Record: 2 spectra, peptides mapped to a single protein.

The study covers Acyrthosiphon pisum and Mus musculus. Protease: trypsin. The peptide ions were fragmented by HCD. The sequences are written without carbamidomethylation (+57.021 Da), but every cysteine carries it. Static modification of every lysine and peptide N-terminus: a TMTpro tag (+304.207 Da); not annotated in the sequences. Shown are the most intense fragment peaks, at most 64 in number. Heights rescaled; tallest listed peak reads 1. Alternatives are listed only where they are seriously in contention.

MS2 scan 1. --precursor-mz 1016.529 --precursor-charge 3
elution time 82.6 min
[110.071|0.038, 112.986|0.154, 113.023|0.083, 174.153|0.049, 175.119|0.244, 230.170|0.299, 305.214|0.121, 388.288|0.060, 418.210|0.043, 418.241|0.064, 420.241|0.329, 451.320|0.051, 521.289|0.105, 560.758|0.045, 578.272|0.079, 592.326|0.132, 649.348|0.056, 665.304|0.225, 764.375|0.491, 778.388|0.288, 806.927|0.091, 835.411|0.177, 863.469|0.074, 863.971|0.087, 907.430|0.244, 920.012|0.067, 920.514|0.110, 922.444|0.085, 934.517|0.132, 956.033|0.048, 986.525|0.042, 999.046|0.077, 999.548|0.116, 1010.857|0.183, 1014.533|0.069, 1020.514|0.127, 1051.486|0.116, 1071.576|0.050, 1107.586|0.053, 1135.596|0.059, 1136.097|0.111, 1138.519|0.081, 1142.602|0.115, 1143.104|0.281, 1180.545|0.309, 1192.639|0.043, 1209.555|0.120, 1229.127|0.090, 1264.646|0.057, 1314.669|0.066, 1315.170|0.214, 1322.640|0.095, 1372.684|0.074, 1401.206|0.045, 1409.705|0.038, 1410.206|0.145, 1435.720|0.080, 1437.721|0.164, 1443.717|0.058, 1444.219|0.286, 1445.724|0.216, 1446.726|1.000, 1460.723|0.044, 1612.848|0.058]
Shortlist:
- DTAGDASESALLKCIELSCGSVR [firm]
Fragment matches:
175.12  y1
305.21  cleaved tag
418.24  y4
420.24  b1
521.29  b2
578.27  y5
592.33  b3
649.35  b4
665.30  y6
764.38  b5
778.39  y7
806.93  y11 2+
835.41  b6
863.47  y12 2+
863.97  y12 2+ isotope
907.43  y8
920.01  y13 2+
920.51  y13 2+ isotope
922.44  b7
934.52  b13 2+
999.05  y15 2+
999.55  y15 2+ isotope
1010.86  precursor-NH3 3+
1014.53  b14 2+
1020.51  y9
1051.49  b8
1135.60  b16 2+
1136.10  b16 2+ isotope
1138.52  b9
1142.60  y18 2+
1143.10  y18 2+ isotope
1180.55  y10
1209.56  b10
1314.67  y22 2+
1322.64  b11
1435.72  b12
1612.85  y11

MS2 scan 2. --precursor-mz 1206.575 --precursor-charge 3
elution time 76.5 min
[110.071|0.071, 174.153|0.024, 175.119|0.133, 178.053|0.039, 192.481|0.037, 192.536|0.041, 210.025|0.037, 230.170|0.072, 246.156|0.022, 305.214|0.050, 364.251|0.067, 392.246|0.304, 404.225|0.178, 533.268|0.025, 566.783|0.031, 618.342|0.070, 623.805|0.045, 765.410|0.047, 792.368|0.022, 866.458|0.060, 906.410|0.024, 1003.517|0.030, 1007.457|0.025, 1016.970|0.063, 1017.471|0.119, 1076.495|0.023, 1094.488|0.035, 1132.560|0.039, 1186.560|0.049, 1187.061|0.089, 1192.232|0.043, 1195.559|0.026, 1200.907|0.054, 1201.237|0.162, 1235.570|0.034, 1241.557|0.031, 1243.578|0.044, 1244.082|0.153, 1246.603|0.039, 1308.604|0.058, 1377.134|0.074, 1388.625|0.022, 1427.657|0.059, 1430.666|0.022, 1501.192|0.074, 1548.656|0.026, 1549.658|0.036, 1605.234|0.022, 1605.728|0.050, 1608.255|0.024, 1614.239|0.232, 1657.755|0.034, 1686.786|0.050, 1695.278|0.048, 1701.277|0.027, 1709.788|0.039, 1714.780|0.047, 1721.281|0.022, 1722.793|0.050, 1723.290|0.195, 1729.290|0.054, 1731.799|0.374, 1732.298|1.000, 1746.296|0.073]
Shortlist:
- SPEFTHENPLETRNICFFSTNCVEGTAR [firm]
Fragment matches:
110.07  imm H
175.12  y1
246.16  y2
305.21  cleaved tag
364.25  a1
392.25  b1
404.23  y4
533.27  y5
566.78  b7 2+
618.34  b3
623.81  b8 2+
765.41  b4
792.37  y7
866.46  b5
906.41  y8
1003.52  b6
1007.46  y9
1016.97  y17 2+
1017.47  y17 2+ isotope
1094.49  y10
1132.56  b7
1186.56  y20 2+
1187.06  y20 2+ isotope
1200.91  precursor-NH3 3+
1201.24  precursor-NH3 3+ isotope
1241.56  y11
1243.58  y21 2+
1246.60  b8
1388.63  y12
1548.66  y13
1549.66  y13 isotope
1605.23  y27-NH3 2+
1605.73  y27-NH3 2+ isotope
1686.79  b26 2+

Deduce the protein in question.
Sodium/potassium-transporting ATPase subunit alpha-2 (Atp1a2, Q6PIE5, Mus musculus).

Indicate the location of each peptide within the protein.
SPEFTHENPLETRNICFFSTNCVEGTAR (226-253), DTAGDASESALLKCIELSCGSVR (444-466).

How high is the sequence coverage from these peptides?
They account for 51 of the protein's 1020 residues (5%).